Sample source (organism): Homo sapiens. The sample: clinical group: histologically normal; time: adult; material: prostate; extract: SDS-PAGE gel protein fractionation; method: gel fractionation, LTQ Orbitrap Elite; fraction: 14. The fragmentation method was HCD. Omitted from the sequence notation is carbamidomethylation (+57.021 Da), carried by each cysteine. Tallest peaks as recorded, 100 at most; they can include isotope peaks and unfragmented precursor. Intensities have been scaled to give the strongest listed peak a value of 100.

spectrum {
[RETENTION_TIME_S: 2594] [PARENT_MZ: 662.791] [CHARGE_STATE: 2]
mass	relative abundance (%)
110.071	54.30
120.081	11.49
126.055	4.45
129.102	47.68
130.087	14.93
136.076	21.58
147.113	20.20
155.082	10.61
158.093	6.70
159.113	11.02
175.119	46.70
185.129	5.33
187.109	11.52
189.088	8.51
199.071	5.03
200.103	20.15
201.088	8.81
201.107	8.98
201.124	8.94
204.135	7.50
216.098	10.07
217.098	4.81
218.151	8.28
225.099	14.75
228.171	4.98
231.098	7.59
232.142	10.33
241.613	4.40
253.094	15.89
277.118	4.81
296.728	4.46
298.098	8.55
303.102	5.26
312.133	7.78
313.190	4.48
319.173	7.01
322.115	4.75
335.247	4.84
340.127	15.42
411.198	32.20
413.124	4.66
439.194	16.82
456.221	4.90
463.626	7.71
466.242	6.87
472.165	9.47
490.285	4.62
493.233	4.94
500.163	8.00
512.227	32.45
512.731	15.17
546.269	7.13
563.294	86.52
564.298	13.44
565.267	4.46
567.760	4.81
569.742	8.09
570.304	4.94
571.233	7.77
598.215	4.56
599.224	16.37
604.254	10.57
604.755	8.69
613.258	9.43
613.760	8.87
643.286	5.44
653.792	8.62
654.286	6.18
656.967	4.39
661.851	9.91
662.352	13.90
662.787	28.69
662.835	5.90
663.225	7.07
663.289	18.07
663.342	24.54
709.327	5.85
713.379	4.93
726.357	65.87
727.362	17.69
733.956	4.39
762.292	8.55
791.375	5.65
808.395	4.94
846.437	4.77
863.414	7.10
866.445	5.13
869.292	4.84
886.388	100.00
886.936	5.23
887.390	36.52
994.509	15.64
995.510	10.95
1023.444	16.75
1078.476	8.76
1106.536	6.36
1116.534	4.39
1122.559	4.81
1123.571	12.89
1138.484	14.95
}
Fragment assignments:
m/z 886.388: y7
m/z 563.294: y5
m/z 726.357: y6
m/z 110.071: immonium H
m/z 175.119: y1
m/z 887.390: y7 isotope
m/z 512.227: y8++
m/z 411.198: a4
m/z 662.787: p++
m/z 136.076: immonium Y
m/z 663.289: p++ isotope
m/z 727.362: y6 isotope
m/z 439.194: b4
m/z 1023.444: y8
m/z 599.224: b5
m/z 253.094: internal DH
m/z 340.127: internal SDH
m/z 512.731: y8++ isotope
m/z 1138.484: y9
m/z 225.099: internal DH-CO
m/z 564.298: y5 isotope
m/z 187.109: b2
m/z 120.081: immonium F
m/z 159.113: a2
m/z 604.254: y10-H2O++
m/z 232.142: y2
m/z 613.258: y10++
m/z 613.760: y10++ isotope
m/z 604.755: y10-H2O++ isotope
m/z 653.792: p-H2O++
m/z 298.098: internal HC
m/z 762.292: b6
m/z 569.742: y9++
m/z 571.233: a5
m/z 546.269: y5-NH3
m/z 319.173: y3
m/z 466.242: y4
m/z 158.093: y1-NH3
m/z 709.327: y6-NH3
m/z 322.115: internal SDH-H2O
m/z 413.124: internal DHC
Matches:
1. VSDHCYPFSGR: 0.99
PTMs: only the fixed ones | Bond coverage: 10 of 10 | Protein match: Tubulointerstitial nephritis antigen-like (TINAGL1, Q9GZM7) | Protein positions: 288-298 | Neutral mass: 1323.567 Da